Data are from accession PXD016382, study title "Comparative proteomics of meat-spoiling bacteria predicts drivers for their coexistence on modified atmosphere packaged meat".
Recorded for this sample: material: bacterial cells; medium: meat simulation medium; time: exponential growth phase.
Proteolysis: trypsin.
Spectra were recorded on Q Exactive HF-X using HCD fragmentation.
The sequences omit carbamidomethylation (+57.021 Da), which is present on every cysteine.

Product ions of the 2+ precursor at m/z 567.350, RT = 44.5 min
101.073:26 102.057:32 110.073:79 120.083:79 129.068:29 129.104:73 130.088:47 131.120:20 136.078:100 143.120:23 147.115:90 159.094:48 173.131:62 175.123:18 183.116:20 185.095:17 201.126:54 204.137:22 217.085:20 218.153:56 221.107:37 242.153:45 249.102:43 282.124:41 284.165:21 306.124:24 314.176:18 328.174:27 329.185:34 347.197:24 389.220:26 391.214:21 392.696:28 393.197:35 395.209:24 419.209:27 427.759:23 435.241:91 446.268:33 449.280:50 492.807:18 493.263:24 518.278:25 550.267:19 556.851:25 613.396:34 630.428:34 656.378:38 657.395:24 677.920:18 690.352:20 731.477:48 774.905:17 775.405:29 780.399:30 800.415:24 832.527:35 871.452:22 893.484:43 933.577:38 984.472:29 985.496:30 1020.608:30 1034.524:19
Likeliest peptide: LSTTTGSILIK (99%)
Molecular formula: C50H92N12O17 | Calculated mass: 1132.6703 Da | Cleavages seen: 6 of 10 | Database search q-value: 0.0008 | Neutral mass: 1132.685 Da
Labelled peaks: 129.104 = y1-18, 130.088 = y1-17, 147.115 = y1, 173.131 = a2, 183.116 = b2-18, 201.126 = b2, 284.165 = b3-18, 613.396 = y6-17, 630.428 = y6, 731.477 = y7, 832.527 = y8, 933.577 = y9, 1020.608 = y10
Likely co-fragmented peptide: ISEATYYAHLDPYR, 3+, precursor 566.95. Ions: 175.123 = y1, 435.241 = y3, 550.267 = y4, 800.415 = y6, 871.452 = y7, 1034.524 = y8